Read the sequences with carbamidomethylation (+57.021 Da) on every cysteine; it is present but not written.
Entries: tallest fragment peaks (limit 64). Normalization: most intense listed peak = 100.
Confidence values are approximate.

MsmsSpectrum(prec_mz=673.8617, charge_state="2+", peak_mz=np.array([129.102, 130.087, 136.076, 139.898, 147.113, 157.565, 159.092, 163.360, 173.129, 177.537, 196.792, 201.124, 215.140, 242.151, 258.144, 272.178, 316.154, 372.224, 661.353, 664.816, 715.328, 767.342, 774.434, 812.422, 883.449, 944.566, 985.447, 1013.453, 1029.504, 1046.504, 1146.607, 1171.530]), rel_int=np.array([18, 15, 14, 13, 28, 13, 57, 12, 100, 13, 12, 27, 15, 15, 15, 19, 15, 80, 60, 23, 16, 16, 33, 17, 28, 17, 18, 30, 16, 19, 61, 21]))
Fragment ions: 129.102 = y1-H2O, 130.087 = y1-NH3, 147.113 = y1, 173.129 = a2, 201.124 = b2, 215.140 = internal LT, 258.144 = y2-NH3, 316.154 = b3, 372.224 = y3, 661.353 = y6, 774.434 = y7, 1146.607 = y11
Peptide call: SLDSGLLTSTPQK
Chance of being right: 99%
Close rivals: nothing close
Molecular formula: C57H99N15O22; Monoisotopic mass: 1345.7089 Da; Error: -0.0 ppm; Bonds covered: 6 of 12; Order taken from the database: S1-L2, S4-L6, T8-T10, P11-Q12

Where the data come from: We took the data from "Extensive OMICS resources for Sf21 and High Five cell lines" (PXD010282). Species listed for the study: Spodoptera frugiperda and Trichoplusia ni. Experimental condition: strain: High Five; material: cells; extract: tryptic peptides, high pH reversed-phase prefractionated; method: MaxQuant Andromeda peak list, HCD FTMS. Peptides were generated by digestion with trypsin. Charge deconvolution was applied to those fragments whose charge was readable.